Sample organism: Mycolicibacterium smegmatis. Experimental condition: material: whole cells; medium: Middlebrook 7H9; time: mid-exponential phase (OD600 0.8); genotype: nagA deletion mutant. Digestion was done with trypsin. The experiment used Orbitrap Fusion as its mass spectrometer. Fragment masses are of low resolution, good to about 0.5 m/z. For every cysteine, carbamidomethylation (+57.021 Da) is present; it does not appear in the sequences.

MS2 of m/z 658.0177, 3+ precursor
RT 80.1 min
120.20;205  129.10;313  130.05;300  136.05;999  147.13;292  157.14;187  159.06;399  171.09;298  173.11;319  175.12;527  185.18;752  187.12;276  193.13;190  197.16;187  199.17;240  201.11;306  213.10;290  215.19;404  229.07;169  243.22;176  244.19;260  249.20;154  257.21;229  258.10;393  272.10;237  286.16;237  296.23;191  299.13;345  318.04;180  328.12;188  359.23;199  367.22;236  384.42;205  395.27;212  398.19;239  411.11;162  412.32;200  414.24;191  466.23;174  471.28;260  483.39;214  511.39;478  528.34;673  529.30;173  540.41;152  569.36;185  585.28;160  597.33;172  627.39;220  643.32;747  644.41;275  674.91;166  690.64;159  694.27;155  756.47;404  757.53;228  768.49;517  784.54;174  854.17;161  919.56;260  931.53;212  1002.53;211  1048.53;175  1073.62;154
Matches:
  VLGGAILGDQEYIDGPVQK 0.99
Chemical formula: C88H142N22O29; Theoretical neutral mass: 1971.0313 Da; Error: -0.0 ppm; Share of listed intensity explained: 40%; Bonds covered: 11 of 18; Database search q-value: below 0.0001; Neutral mass: 1971.031 Da; Order not shown by the fragments: V1-L2, G3-A5, G8-Q10, P16-Q18
Fragment annotation:
147.13 → y1
471.28 → y4
528.34 → y5
643.32 → y6
756.47 → y7
919.56 → y8
1048.53 → y9
674.91 → y12++
213.10 → b2
398.19 → b5
511.39 → b6
129.10 → y1-H2O
257.21 → y2-H2O
185.18 → a2
483.39 → a6
136.05 → Y immonium
529.30 → y5 isotope
644.41 → y6 isotope
757.53 → y7 isotope